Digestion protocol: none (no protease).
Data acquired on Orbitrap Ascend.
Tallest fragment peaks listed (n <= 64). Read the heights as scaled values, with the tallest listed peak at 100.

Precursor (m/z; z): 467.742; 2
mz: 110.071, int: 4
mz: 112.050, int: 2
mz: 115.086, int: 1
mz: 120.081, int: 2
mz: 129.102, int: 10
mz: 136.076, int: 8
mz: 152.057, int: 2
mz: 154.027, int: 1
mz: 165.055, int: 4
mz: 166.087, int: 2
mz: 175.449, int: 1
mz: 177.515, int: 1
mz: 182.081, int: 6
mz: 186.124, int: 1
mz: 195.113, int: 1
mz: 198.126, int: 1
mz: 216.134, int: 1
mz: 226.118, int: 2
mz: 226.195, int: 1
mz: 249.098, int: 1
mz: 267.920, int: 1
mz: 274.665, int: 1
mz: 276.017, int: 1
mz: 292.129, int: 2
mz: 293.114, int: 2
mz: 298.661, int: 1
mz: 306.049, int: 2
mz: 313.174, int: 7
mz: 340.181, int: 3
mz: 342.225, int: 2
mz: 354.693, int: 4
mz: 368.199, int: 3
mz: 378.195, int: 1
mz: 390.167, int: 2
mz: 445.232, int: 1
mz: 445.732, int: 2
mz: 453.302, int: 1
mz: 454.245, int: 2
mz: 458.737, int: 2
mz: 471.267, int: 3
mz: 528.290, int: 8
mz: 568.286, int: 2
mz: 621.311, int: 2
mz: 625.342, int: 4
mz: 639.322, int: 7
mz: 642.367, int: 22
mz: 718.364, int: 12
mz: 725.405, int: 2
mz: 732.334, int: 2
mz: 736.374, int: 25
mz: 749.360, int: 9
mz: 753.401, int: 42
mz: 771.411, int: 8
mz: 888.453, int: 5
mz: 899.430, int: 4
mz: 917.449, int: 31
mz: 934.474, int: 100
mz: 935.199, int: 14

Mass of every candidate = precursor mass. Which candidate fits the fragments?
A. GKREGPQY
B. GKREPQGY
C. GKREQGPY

The answer is A.

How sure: secure
Matched peaks: immonium Y = 136.076; y1 = 182.081; b2 = 186.124; y2-H2O = 292.129; y2-NH3 = 293.114; b6^2 = 313.174; b3 = 342.225; b7-H2O^2 = 368.199; y3-NH3 = 390.167; b4-NH3 = 454.245; prec-H2O^2 = 458.737; b4 = 471.267; b5 = 528.290; b6 = 625.342; a7 = 725.405; y6-NH3 = 732.334; b7-NH3 = 736.374; y6 = 749.360; b7 = 753.401; prec = 934.474